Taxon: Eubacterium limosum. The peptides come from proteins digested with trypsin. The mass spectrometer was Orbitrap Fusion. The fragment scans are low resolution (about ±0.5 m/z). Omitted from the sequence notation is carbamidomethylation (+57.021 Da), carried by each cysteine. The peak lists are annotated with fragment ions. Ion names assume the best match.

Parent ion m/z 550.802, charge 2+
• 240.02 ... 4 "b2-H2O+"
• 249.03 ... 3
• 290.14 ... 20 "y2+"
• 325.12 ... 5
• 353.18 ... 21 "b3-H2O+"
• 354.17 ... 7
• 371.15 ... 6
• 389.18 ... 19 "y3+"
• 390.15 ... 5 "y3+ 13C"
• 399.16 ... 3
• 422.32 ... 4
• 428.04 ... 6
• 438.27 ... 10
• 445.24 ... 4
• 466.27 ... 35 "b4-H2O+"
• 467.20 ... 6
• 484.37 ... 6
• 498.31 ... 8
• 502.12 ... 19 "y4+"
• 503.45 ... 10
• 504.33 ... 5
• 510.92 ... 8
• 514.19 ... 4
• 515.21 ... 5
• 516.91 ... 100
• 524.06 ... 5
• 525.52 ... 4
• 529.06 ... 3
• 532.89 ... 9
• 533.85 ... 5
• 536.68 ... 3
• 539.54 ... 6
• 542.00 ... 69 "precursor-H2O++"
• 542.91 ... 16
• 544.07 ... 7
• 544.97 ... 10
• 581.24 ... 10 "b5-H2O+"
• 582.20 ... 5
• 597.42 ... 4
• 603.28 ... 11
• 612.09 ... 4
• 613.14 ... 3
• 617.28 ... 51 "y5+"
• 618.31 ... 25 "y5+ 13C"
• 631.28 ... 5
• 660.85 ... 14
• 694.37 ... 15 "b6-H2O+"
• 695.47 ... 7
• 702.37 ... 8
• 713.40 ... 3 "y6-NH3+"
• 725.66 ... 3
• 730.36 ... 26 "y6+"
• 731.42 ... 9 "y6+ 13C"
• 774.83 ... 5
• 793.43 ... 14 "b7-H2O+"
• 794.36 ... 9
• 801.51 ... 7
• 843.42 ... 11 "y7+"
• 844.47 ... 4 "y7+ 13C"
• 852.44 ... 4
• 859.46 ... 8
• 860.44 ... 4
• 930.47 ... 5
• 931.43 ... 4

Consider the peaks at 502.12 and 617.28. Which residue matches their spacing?
For a gap of 115.16, the match is aspartate (D), with residue mass 115.03.

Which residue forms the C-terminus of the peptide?
R, arginine.

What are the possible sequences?
EQIIDLVDR, confident

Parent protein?
tRNA-2-methylthio-N(6)-dimethylallyladenosine synthase (miaB, A0AAC9QXN3), residues 283 to 291.